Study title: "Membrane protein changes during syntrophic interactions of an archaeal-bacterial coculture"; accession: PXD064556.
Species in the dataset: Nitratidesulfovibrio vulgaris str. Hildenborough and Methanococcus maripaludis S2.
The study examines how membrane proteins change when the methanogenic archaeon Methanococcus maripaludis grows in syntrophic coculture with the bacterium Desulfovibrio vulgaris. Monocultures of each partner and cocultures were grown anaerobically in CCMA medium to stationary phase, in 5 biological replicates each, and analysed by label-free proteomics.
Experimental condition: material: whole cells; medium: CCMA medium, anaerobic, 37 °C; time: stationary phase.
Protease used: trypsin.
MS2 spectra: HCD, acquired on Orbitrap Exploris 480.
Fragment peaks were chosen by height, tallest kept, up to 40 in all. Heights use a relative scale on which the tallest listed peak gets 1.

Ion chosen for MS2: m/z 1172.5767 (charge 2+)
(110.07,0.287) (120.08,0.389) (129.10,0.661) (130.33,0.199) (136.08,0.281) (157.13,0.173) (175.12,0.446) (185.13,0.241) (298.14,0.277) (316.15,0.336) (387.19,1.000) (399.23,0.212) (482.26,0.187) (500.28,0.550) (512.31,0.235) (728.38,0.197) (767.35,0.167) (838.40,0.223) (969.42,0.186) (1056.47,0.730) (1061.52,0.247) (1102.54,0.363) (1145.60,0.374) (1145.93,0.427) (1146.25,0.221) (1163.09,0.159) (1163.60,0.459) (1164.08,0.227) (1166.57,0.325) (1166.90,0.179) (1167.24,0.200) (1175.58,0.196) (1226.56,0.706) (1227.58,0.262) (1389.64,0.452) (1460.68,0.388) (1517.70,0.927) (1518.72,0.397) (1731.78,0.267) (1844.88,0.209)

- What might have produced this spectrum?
  DTVAILDVGAYGISMANNYNSR (confidence 0.99)

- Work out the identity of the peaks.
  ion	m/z
imm Y	136.08
int. AI-CO	157.13
y1	175.12
int. AI	185.13
b3-H2O	298.14
b3	316.15
b4	387.19
b5-H2O	482.26
b5	500.28
b7	728.38
y6	767.35
y8	969.42
y9	1056.47
precursor-NH3²⁺	1164.08
b12	1175.58
y11	1226.56
y12	1389.64
y13	1460.68
y14	1517.70
y16	1731.78
y17	1844.88

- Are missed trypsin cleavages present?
  Missed sites: 0.

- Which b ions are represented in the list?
  b3, b4, b5, b7 and b12.